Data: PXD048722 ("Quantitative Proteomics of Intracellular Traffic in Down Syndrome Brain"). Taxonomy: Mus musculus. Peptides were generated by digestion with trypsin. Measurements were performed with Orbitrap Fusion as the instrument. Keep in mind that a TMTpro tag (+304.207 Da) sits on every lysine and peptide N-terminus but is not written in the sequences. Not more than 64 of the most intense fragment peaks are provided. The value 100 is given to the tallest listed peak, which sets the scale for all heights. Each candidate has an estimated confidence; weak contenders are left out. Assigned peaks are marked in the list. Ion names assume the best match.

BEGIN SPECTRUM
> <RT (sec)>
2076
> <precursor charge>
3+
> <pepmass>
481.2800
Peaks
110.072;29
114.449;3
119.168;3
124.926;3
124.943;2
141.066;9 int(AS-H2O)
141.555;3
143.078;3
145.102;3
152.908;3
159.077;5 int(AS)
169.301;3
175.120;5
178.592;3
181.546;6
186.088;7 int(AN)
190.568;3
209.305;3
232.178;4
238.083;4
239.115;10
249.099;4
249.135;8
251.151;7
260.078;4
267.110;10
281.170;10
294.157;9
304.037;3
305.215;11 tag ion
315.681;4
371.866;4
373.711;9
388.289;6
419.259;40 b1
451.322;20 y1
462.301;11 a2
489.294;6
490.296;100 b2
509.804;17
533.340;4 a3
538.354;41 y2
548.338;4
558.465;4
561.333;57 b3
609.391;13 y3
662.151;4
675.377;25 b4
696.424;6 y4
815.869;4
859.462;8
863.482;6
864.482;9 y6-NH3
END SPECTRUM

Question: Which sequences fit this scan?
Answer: NAANASASK 99%

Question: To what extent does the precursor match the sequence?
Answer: The calculated m/z is 481.2800, so the error is 0.0 ppm.

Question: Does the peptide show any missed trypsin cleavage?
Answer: Missed sites: 0.

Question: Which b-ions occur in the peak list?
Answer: b1, b2, b3 and b4.

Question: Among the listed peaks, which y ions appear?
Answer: y1, y2, y3 and y4.